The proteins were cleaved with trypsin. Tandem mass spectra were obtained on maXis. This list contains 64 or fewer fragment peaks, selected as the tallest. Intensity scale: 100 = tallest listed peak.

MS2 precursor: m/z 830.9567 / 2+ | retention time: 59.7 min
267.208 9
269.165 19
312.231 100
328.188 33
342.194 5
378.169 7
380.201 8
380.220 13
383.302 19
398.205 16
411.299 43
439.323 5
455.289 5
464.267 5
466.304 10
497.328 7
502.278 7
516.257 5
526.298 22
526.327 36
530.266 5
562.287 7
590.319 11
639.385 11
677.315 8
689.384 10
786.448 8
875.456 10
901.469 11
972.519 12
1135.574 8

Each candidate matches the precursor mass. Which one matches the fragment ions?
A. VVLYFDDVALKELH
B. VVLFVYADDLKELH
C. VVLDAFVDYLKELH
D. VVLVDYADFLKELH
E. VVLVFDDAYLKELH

D: VVLVDYADFLKELH. b and y ion matches: 5 for A, 5 for B, 5 for C, 13 for D and 6 for E.

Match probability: 0.99
Identified fragments: 269.165 y2 +LH; 398.205 y3 +E; 526.298 y4 +K; 639.385 y5 +L; 786.448 y6 +F; 901.469 y7 +D; 972.519 y8 +A; 1135.574 y9 +Y; 312.231 b3 +VVL; 411.299 b4 +V; 526.327 b5 +D; 689.384 b6 +Y; 875.456 b8 +AD; 383.302 a4; 328.188 LVD internal; 378.169 VDY internal